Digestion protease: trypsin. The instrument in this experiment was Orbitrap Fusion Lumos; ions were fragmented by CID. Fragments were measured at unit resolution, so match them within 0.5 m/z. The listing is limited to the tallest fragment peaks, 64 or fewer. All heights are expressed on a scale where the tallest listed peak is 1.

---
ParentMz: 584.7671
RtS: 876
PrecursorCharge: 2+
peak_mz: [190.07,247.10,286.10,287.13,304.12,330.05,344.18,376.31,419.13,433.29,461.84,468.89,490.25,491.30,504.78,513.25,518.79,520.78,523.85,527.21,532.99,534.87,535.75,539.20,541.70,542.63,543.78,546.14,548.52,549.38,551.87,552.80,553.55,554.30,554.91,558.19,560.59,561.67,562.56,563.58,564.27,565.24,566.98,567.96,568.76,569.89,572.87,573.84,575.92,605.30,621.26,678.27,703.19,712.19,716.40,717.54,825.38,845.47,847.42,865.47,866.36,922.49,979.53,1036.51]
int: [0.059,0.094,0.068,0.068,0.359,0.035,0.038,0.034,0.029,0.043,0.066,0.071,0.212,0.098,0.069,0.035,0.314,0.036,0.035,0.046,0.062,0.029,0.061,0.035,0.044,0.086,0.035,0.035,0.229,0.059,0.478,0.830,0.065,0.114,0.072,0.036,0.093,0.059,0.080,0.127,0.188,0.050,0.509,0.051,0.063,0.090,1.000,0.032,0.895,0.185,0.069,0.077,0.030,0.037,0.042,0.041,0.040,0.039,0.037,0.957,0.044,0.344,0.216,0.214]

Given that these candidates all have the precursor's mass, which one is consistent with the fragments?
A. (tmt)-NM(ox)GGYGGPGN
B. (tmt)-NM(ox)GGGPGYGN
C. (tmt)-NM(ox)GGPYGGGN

C, peptide (tmt)-NM(ox)GGPYGGGN.

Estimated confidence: 99%
Labelled peaks:
y2	190.07
y3	247.10
y4	304.12
y6	564.27
y7	621.26
y8	678.27
y9	825.38
b1	344.18
b2	491.30
b4	605.30
b6	865.47
b7	922.49
b8	979.53
b9	1036.51
y4-H2O	286.10
y4-NH3	287.13
b6-H2O	847.42
parent-H2O^2	575.92
y6 13C	565.24
b6 13C	866.36